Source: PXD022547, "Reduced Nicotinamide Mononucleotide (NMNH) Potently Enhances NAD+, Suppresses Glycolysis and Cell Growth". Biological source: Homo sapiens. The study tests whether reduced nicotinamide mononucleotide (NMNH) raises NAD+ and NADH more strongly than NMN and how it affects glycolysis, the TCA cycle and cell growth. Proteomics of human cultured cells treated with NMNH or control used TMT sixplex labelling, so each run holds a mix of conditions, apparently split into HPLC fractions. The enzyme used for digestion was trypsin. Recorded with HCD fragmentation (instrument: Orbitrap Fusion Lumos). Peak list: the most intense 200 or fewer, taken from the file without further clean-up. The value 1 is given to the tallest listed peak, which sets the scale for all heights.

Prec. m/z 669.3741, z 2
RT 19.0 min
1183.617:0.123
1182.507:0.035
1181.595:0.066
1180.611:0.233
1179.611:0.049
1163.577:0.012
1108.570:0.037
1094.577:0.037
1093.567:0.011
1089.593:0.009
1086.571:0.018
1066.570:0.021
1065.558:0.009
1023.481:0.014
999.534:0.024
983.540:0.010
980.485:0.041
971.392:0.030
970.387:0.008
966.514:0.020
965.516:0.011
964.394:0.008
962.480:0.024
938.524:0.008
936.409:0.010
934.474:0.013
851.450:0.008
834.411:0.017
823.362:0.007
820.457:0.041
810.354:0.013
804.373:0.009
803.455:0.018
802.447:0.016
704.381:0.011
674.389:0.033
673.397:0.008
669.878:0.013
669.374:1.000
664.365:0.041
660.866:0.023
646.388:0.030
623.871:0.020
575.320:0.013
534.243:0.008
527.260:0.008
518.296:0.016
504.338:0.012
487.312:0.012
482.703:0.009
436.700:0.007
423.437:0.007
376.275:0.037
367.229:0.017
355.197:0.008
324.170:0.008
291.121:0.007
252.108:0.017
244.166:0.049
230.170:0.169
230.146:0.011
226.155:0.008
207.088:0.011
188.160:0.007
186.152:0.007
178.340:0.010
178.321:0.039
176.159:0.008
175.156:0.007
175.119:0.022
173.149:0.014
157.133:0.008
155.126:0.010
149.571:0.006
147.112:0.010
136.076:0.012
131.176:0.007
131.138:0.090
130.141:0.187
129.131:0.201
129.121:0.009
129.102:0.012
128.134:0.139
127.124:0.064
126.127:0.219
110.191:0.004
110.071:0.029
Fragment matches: 376.275 [y1 +K[+229.1629]], 504.338 [y2 +Q], 664.365 [y3 +C[+57.0215]], 820.457 [y5 +GV], 980.485 [y6 +C[+57.0215]], 518.296 [b2 +K[+229.1629]C[+57.0215]], 575.320 [b3 +G], 674.389 [b4 +V], 834.411 [b5 +C[+57.0215]], 962.480 [b6 +Q], 487.312 [y2-17], 646.388 [a4], 660.866 [parent-17(2+)], 669.374 [parent(2+)], 230.170 [cleaved tag], 126.127 [reporter ion], 127.124 [reporter ion], 128.134 [reporter ion], 129.131 [reporter ion], 130.141 [reporter ion], 131.138 [reporter ion], 669.878 [parent(2+) iso1]
ID: K[+229.1629]C[+57.0215]GVC[+57.0215]QK[+229.1629] (medium, 70%) / [+229.1629]-KC[+57.0215]GVC[+57.0215]QK[+229.1629] (very low, 10%)
Source protein: Cysteine and glycine-rich protein 1 (CSRP1, P21291)
Position in protein: 9-15